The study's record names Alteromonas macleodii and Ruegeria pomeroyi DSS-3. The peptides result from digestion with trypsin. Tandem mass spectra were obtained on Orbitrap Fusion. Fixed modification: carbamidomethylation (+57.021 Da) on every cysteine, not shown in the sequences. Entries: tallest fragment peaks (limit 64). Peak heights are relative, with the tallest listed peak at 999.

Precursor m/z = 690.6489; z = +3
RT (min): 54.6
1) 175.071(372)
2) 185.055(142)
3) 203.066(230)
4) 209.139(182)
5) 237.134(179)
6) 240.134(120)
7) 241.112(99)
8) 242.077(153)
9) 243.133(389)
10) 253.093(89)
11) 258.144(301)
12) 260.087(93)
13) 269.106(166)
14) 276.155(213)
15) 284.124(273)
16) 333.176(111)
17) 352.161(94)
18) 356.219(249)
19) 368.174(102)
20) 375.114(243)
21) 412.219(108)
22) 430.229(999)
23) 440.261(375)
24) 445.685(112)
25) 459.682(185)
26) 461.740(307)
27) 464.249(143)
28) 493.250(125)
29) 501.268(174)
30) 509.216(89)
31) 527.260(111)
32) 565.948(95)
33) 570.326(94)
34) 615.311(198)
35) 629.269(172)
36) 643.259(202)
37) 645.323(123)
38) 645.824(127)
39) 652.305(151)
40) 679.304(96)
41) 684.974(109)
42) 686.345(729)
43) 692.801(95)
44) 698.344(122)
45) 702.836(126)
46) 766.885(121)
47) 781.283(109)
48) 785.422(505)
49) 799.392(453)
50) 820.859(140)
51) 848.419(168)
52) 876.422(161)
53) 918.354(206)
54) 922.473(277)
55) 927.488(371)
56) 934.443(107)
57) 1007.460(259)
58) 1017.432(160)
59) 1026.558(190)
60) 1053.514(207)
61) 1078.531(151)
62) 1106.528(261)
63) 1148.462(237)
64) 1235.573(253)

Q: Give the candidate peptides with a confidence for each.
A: DSGDYKDHVMHVANAPGEK (confidence 99%)

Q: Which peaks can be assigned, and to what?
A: 276.155 y2, 333.176 y3, 430.229 y4, 501.268 y5, 615.311 y6, 686.345 y7, 922.473 y9, 461.740 y9^2, 1053.514 y10, 527.260 y10^2, 645.323 y12^2, 702.836 y13^2, 766.885 y14^2, 848.419 y15^2, 934.443 y17^2, 652.305 y18^3, 203.066 b2, 260.087 b3, 375.114 b4, 918.354 b8, 459.682 b8^2, 1017.432 b9, 509.216 b9^2, 1148.462 b10, 643.259 b11^2, 692.801 b12^2, 820.859 b15^2, 258.144 y2-H2O, 412.219 y4-H2O, 185.055 b2-H2O, 242.077 b3-H2O, 175.071 a2, 684.974 p-NH3^3, 209.139 int HV-CO, 237.134 int HV, 241.112 int MH-CO, 253.093 int DH, 269.106 int MH, 284.124 int PGE, 352.161 int DHV, 368.174 int HVM, 645.824 y12^2 13C
Further peaks fit a co-eluting peptide: LEIVKTEEPPAR, charge 2, m/z 691.39; its peaks: 243.133 b2, 356.219 b3, 440.261 y4, 698.344 y6, 799.392 y7, 927.488 y8, 1026.558 y9